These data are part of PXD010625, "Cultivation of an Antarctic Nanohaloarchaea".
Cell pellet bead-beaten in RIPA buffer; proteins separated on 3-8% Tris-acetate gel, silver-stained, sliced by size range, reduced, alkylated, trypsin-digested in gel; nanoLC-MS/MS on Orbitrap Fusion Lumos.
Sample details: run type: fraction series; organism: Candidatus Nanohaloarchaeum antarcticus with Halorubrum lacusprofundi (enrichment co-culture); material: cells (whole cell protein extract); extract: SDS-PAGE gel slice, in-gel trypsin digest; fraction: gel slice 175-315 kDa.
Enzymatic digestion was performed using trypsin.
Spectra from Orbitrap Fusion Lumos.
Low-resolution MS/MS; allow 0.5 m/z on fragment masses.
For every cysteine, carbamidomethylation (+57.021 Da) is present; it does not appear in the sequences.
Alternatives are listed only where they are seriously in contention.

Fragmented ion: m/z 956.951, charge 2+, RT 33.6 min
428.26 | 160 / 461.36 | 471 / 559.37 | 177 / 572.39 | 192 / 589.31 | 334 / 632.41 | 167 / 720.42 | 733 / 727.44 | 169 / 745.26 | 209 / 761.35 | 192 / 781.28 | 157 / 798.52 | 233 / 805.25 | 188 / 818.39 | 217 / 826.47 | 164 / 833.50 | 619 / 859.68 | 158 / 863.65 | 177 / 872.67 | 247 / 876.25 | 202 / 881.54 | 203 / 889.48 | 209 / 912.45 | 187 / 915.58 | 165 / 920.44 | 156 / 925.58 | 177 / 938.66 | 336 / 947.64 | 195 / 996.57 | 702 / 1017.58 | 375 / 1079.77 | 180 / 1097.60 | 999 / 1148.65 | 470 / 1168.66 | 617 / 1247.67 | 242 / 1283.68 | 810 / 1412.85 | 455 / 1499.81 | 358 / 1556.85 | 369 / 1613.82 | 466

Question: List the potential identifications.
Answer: ADLGGSEDATYLMQSVQK
ID confidence: high, 99%
Runners-up: none found

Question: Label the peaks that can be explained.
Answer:
ion	m/z
y(4)	461.36
y(5)-NH3	572.39
y(5)	589.31
y(6)	720.42
b(8)-H2O	727.44
b(8)	745.26
y(15)-H2O++ or b(9)-H2O	798.52
y(7)	833.50
a(10)	889.48
y(17)-H2O++	912.45
y(8)	996.57
y(9)	1097.60
y(10)	1168.66
y(11)	1283.68
y(12)	1412.85
y(13)	1499.81
y(14)	1556.85
y(15)	1613.82

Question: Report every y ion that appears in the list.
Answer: y4, y5, y6, y7, y8, y9, y10, y11, y12, y13, y14 and y15.

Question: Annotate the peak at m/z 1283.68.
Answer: That peak, m/z 1283.68, is y(11): the last 11 residues (DATYLMQSVQK), charge 1+.

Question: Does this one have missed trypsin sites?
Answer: There are none.